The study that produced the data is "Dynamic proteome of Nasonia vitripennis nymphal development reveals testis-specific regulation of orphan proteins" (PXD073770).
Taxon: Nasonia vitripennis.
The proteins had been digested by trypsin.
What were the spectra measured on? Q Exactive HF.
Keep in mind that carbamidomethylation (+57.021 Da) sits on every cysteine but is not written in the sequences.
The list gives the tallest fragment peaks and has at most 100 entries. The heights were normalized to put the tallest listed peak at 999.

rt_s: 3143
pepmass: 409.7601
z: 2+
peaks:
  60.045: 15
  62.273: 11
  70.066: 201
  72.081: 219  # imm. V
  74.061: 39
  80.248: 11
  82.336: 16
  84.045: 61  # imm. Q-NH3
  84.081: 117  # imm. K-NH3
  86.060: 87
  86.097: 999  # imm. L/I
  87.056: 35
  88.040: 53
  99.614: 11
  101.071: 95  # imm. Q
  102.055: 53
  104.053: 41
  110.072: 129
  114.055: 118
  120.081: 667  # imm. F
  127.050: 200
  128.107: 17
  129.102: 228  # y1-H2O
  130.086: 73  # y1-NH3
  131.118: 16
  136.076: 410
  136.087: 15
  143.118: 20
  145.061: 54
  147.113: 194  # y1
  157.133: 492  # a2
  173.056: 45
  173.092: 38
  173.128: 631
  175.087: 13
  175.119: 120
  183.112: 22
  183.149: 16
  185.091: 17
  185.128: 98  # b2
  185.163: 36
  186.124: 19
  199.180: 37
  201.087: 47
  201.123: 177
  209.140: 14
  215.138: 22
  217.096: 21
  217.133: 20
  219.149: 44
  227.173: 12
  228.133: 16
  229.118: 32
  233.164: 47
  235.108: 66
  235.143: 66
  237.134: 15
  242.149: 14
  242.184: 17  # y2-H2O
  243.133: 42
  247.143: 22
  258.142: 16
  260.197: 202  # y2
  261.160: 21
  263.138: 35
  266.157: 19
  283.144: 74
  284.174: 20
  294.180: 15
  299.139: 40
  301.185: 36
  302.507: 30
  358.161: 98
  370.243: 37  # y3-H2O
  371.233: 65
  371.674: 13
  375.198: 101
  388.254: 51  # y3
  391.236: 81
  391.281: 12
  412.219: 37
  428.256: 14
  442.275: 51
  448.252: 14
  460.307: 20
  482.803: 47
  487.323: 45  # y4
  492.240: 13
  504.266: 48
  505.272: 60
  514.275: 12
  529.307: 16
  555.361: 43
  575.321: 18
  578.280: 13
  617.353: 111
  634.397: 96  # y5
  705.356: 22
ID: AIFVQLK
Match confidence: 0.98
Next best: none
Elemental formula: C40H67N9O9 | Calculated mass: 817.5062 Da | Share of listed intensity explained: 45% | Cleavages seen: 5 of 6 | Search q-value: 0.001 | Species: Nasonia vitripennis